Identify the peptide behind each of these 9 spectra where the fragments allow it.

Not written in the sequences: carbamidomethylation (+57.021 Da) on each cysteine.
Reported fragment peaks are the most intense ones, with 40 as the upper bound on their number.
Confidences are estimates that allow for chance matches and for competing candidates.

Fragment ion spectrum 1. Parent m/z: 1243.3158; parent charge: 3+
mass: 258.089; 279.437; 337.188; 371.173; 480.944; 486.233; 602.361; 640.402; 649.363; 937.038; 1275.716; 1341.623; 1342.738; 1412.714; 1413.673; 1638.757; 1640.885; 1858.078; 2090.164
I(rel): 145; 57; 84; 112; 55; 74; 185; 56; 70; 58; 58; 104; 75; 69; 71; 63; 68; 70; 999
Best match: GVAPCIVDGDIGQGDLAPPAALGAAVLGEQVVDLRDAK - uncertain, 60%
Explained peaks: [(258.089, "internal-PC"), (337.188, "internal-APPA"), (371.173, "internal-PCI"), (602.361, "y5+"), (1342.738, "y12+"), (1638.757, "b17+"), (1640.885, "y16+"), (2090.164, "y21+")]

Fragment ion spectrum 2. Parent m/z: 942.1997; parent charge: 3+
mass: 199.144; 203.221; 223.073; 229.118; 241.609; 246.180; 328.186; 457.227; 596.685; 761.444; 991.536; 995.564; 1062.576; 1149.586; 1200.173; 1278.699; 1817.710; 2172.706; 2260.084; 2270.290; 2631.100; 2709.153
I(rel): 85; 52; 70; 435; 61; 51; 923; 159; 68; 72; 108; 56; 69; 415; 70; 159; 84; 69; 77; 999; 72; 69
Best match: LDVVEPLAVKEQIIKSATEAASMILR - uncertain, 60%
Explained peaks: [(199.144, "internal-VV"), (229.118, "b2+"), (328.186, "b3+"), (761.444, "y7+"), (991.536, "y9+"), (1062.576, "y10+"), (1149.586, "y11+")]

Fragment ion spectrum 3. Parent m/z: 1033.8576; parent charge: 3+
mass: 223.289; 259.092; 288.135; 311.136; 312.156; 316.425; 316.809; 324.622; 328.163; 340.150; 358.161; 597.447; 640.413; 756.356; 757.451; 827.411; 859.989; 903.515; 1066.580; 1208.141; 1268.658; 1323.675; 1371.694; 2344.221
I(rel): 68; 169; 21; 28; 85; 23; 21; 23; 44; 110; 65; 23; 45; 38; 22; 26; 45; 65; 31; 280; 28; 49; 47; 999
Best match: EEVAQQAPEGVEDVLQTNIFNVMLNRR - uncertain, 60%
Explained peaks: [(259.092, "b2+"), (328.163, "internal-AQQ"), (340.150, "b3-H2O+"), (358.161, "b3+"), (756.356, "b7+"), (1208.141, "y21++"), (1371.694, "y24++"), (2344.221, "y20+")]

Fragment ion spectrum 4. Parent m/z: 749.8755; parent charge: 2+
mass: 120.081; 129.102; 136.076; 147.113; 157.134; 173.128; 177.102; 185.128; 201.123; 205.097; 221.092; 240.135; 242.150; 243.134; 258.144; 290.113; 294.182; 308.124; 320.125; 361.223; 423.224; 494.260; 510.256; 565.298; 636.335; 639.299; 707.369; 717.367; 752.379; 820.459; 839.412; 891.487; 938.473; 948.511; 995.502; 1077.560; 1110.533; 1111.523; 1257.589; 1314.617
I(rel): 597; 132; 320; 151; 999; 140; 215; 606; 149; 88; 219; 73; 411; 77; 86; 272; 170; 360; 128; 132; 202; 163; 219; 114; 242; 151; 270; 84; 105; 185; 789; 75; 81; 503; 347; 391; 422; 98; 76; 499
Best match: ALGFDGVSIESFEK - secure, 99%
Modifications: none | Calculated mass: 1497.7351 Da | Share of listed intensity explained: 64% | Backbone bonds with an ion: 11 of 13 | Residues whose order the peaks leave open: A1-L2, F12-E13
Explained peaks: [(120.081, "immonium F"), (129.102, "y1-H2O+"), (147.113, "y1+"), (157.134, "a2+"), (173.128, "internal-SI-CO"), (177.102, "internal-GF-CO"), (185.128, "b2+"), (201.123, "internal-SI"), (205.097, "internal-GF"), (242.150, "b3+"), (243.134, "internal-IE"), (258.144, "y2-H2O+"), (320.125, "internal-GFD"), (423.224, "y3+"), (510.256, "y4+"), (639.299, "y5+"), (752.379, "y6+"), (839.412, "y7+"), (938.473, "y8+"), (995.502, "y9+"), (1110.533, "y10+"), (1257.589, "y11+"), (1314.617, "y12+")]

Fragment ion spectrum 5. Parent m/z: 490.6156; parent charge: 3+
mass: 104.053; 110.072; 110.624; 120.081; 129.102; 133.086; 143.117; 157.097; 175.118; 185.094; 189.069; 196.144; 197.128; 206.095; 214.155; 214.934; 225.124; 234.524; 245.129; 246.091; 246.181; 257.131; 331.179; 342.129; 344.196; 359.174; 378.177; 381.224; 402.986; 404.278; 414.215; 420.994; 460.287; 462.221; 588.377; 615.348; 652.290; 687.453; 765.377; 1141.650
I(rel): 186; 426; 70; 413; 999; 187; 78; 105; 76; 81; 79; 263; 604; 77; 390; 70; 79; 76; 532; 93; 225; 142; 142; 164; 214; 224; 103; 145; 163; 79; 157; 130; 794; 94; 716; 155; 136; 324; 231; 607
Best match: QLSPEDIVKTALR - probable, 90%
Modifications: none | Calculated mass: 1468.8249 Da | Share of listed intensity explained: 37% | Backbone bonds with an ion: 5 of 12 | Residues whose order the peaks leave open: Q1-S3, P4-I7, T10-L12
Explained peaks: [(175.118, "y1+"), (214.155, "a2+"), (225.124, "b2-NH3+"), (342.129, "internal-PED"), (381.224, "y10+++"), (460.287, "y4+"), (588.377, "y5+"), (652.290, "b6-H2O+"), (687.453, "y6+"), (765.377, "b7-H2O+"), (1141.650, "y10+")]

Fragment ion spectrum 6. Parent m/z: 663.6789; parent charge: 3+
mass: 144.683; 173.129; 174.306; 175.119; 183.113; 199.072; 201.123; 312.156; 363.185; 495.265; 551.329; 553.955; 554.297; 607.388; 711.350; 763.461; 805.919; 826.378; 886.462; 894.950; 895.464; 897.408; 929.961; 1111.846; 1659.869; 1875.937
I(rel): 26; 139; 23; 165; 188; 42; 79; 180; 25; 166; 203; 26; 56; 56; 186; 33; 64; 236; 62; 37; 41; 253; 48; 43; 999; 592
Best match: ISEPGRKPNIADMLYER - probable, 90%
Modifications: none | Calculated mass: 1988.0149 Da | Share of listed intensity explained: 78% | Backbone bonds with an ion: 7 of 16 | Residues whose order the peaks leave open: P4-I10, M13-E16
Explained peaks: [(173.129, "a2+"), (175.119, "y1+"), (183.113, "b2-H2O+"), (201.123, "b2+"), (312.156, "b3-H2O+"), (711.350, "y5+"), (826.378, "y6+"), (894.950, "y15++"), (897.408, "y7+"), (929.961, "y16-NH3++"), (1659.869, "y14+"), (1875.937, "y16+")]

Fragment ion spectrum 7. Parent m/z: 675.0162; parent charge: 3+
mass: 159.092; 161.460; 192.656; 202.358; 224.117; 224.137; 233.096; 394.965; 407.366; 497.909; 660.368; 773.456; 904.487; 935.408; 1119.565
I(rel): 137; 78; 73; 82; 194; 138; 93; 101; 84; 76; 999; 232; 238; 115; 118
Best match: MEFKVGDLAQMLSGEVLR - uncertain, 60%
Explained peaks: [(233.096, "a2+"), (660.368, "y6+"), (773.456, "y7+"), (904.487, "y8+"), (1119.565, "b10+")]

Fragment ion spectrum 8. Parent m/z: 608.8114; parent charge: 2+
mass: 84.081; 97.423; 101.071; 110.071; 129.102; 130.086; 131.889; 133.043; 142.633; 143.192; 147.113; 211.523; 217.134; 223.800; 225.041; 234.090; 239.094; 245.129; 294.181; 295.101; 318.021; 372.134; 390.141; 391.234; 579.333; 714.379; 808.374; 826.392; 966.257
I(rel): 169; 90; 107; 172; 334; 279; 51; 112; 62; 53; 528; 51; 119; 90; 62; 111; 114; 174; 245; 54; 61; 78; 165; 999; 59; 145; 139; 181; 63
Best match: CTQLHSVPFK - probable, 90%
Modifications: only the fixed ones | Calculated mass: 1215.6070 Da | Share of listed intensity explained: 80% | Backbone bonds with an ion: 4 of 9 | Residues whose order the peaks leave open: C1-Q3, L4-V7
Explained peaks: [(84.081, "immonium K-NH3"), (101.071, "immonium Q"), (110.071, "immonium H"), (129.102, "y1-H2O+"), (130.086, "y1-NH3+"), (133.043, "a1+"), (147.113, "y1+"), (217.134, "internal-PF-CO"), (234.090, "a2+"), (245.129, "internal-PF"), (294.181, "y2+"), (372.134, "b3-H2O+"), (390.141, "b3+"), (391.234, "y3+"), (808.374, "b7-H2O+"), (826.392, "b7+")]

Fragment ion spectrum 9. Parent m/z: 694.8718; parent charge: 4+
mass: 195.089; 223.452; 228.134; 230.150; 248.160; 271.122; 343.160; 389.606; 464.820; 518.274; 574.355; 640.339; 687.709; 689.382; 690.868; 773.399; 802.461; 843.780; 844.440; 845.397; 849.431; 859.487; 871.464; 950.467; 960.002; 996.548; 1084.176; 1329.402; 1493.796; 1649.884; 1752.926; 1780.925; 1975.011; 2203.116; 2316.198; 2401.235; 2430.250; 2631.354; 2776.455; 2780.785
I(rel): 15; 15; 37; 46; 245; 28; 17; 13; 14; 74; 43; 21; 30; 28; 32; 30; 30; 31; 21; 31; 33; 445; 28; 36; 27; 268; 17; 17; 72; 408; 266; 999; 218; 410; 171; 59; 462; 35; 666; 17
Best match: MRESVYIRPLTFVGMHGIDLNVTK - probable, 90%
Modifications: none | Calculated mass: 2775.4564 Da | Share of listed intensity explained: 92% | Backbone bonds with an ion: 11 of 23 | Residues whose order the peaks leave open: M1-R8, P9-F12, V13-G14, T23-K24
Explained peaks: [(195.089, "internal-HG"), (228.134, "internal-LN"), (230.150, "y2-H2O+"), (248.160, "y2+"), (271.122, "b2-NH3+"), (343.160, "internal-DLN"), (518.274, "b8++"), (574.355, "y5+"), (689.382, "y6+"), (802.461, "y7+"), (843.780, "b22+++"), (859.487, "y8+"), (871.464, "y16++"), (996.548, "y9+"), (1493.796, "b12+"), (1649.884, "b14+"), (1752.926, "a15+"), (1780.925, "b15+"), (1975.011, "b17+"), (2203.116, "b19+"), (2316.198, "b20+"), (2430.250, "b21+"), (2776.455, "p+")]

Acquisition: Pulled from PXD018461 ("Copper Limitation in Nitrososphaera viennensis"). This sample is of Nitrososphaera viennensis EN76 origin. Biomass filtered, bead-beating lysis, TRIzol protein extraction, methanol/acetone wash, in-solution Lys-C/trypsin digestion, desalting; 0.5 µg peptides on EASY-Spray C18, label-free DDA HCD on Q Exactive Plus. For digestion, trypsin was used. MS instrument: Q Exactive Plus. Note that fragments of known charge are reported as if singly charged.